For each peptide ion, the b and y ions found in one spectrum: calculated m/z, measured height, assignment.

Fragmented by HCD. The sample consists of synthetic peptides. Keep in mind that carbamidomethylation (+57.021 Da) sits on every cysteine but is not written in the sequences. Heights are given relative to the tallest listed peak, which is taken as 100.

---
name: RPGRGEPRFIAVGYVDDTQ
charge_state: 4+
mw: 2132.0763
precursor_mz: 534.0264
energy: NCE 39
msms:
- [147.076, 100.0, "y1"]
- [234.146, 3.1, "b4^2"]
- [248.124, 21.9, "y2"]
- [254.161, 4.2, "b2"]
- [262.656, 1.0, "b5^2"]
- [302.839, 3.1, "b8^3"]
- [311.183, 3.1, "b3"]
- [327.178, 20.8, "b6^2"]
- [351.862, 2.1, "b9^3"]
- [389.556, 4.2, "b10^3"]
- [413.235, 12.5, "b11^3"]
- [446.258, 13.5, "b12^3"]
- [453.754, 2.1, "b8^2"]
- [465.265, 67.7, "b13^3"]
- [467.284, 1.0, "b4"]
- [519.620, 55.2, "b14^3"]
- [524.305, 4.2, "b5"]
- [527.289, 2.1, "b9^2"]
- [552.642, 10.4, "b15^3"]
- [583.831, 3.1, "b10^2"]
- [590.985, 49.0, "b16^3"]
- [619.349, 15.6, "b11^2"]
- [629.327, 40.6, "b17^3"]
- [653.348, 8.3, "b6"]
- [663.010, 1.0, "b18^3"]
- [668.883, 8.3, "b12^2"]
- [697.394, 97.9, "b13^2"]
- [750.401, 3.1, "b7"]
- [778.926, 41.7, "b14^2"]
- [828.460, 3.1, "b15^2"]
- [885.974, 6.2, "b16^2"]
- [943.487, 3.1, "b17^2"]

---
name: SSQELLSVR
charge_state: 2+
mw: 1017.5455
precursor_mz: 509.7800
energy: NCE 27
msms:
- [175.071, 25.0, "b2"]
- [175.119, 12.0, "y1"]
- [274.187, 11.0, "y2"]
- [294.197, 3.0, "y5^2"]
- [303.130, 9.0, "b3"]
- [361.219, 79.0, "y3"]
- [422.748, 26.0, "y7^2"]
- [432.173, 26.0, "b4"]
- [466.264, 8.0, "y8^2"]
- [474.303, 85.0, "y4"]
- [545.257, 12.0, "b5"]
- [587.388, 76.0, "y5"]
- [658.341, 4.0, "b6"]
- [716.430, 100.0, "y6"]
- [844.489, 37.0, "y7"]
- [931.521, 2.0, "y8"]

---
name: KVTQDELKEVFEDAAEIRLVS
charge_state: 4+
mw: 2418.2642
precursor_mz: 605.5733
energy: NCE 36
msms:
- [106.050, 66.0, "y1"]
- [205.118, 11.3, "y2"]
- [228.171, 16.5, "b2"]
- [329.218, 7.2, "b3"]
- [351.177, 2.1, "b6^2"]
- [358.719, 1.0, "y6^2"]
- [394.237, 3.1, "y7^2"]
- [457.277, 8.2, "b4"]
- [471.766, 2.1, "b8^2"]
- [474.303, 37.1, "y4"]
- [482.921, 2.1, "b12^3"]
- [487.269, 6.2, "y9^2"]
- [536.288, 29.9, "b9^2"]
- [572.304, 22.7, "b5"]
- [585.822, 59.8, "b10^2"]
- [587.388, 98.9, "y5"]
- [659.356, 48.4, "b11^2"]
- [674.859, 3.1, "y12^2"]
- [701.364, 71.1, "b18^3"]
- [716.430, 100.0, "y6"]
- [723.877, 18.6, "b12^2"]
- [739.058, 22.7, "b19^3"]
- [764.397, 2.1, "y20^3"]
- [772.081, 3.1, "b20^3"]
- [781.391, 92.8, "b13^2"]
- [787.467, 56.7, "y7"]
- [803.428, 8.2, "y14^2"]
- [814.430, 29.9, "b7"]
- [816.909, 17.5, "b14^2"]
- [852.428, 5.2, "b15^2"]
- [858.504, 8.2, "y8"]
- [942.525, 6.2, "b8"]
- [973.531, 5.2, "y9"]
- [1051.542, 2.1, "b18^2"]
- [1071.568, 4.1, "b9"]
- [1108.084, 2.1, "b19^2"]
- [1170.636, 3.1, "b10"]

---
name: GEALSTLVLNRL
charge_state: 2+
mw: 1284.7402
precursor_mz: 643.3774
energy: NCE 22
msms:
- [132.102, 1.0, "y1"]
- [187.071, 16.0, "b2"]
- [258.108, 56.0, "b3"]
- [288.203, 9.0, "y2"]
- [371.193, 36.0, "b4"]
- [402.246, 40.0, "y3"]
- [458.225, 17.0, "b5"]
- [458.285, 1.0, "y8^2"]
- [514.827, 6.0, "y9^2"]
- [515.330, 69.0, "y4"]
- [550.345, 8.0, "y10^2"]
- [559.272, 14.0, "b6"]
- [577.830, 47.0, "b11^2"]
- [614.398, 81.0, "y5"]
- [672.356, 24.0, "b7"]
- [727.482, 40.0, "y6"]
- [771.425, 24.0, "b8"]
- [828.530, 47.0, "y7"]
- [884.509, 14.0, "b9"]
- [915.562, 100.0, "y8"]
- [998.552, 2.0, "b10"]
- [1028.646, 16.0, "y9"]
- [1099.683, 10.0, "y10"]
- [1154.653, 1.0, "b11"]

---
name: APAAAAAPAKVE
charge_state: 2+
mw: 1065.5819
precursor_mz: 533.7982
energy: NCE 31
msms:
- [148.060, 13.0, "y1"]
- [169.097, 65.0, "b2"]
- [240.134, 90.0, "b3"]
- [247.129, 24.0, "y2"]
- [311.171, 89.0, "b4"]
- [375.224, 19.0, "y3"]
- [382.208, 61.0, "b5"]
- [410.737, 6.0, "b10^2"]
- [453.246, 54.0, "b6"]
- [460.272, 9.0, "b11^2"]
- [498.280, 53.0, "y11^2"]
- [524.283, 43.0, "b7"]
- [543.314, 100.0, "y5"]
- [614.351, 51.0, "y6"]
- [621.336, 6.0, "b8"]
- [685.388, 48.0, "y7"]
- [692.373, 18.0, "b9"]
- [756.425, 55.0, "y8"]
- [820.468, 7.0, "b10"]
- [827.462, 37.0, "y9"]
- [898.499, 39.0, "y10"]
- [919.536, 4.0, "b11"]
- [995.552, 2.0, "y11"]

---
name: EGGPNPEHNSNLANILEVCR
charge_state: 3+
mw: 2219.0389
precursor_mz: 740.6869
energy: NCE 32
msms:
- [175.119, 9.0, "y1"]
- [187.071, 1.0, "b2"]
- [244.093, 1.0, "b3"]
- [335.150, 6.0, "y2"]
- [434.218, 19.0, "y3"]
- [455.188, 3.0, "b5"]
- [563.261, 47.0, "y4"]
- [567.234, 15.0, "b11^2"]
- [623.776, 12.0, "b12^2"]
- [659.295, 6.0, "b13^2"]
- [676.345, 100.0, "y5"]
- [681.284, 2.0, "b7"]
- [716.316, 6.0, "b14^2"]
- [770.388, 2.0, "y13^2"]
- [772.858, 4.0, "b15^2"]
- [789.429, 24.0, "y6"]
- [818.343, 3.0, "b8"]
- [883.436, 4.0, "y15^2"]
- [903.472, 56.0, "y7"]
- [940.458, 2.0, "y16^2"]
- [974.509, 30.0, "y8"]
- [988.984, 2.0, "y17^2"]
- [1017.495, 1.0, "y18^2"]
- [1019.418, 3.0, "b10"]
- [1087.593, 4.0, "y9"]
- [1133.461, 11.0, "b11"]
- [1201.636, 1.0, "y10"]
- [1246.545, 3.0, "b12"]
- [1288.668, 1.0, "y11"]
- [1317.582, 4.0, "b13"]
- [1431.625, 3.0, "b14"]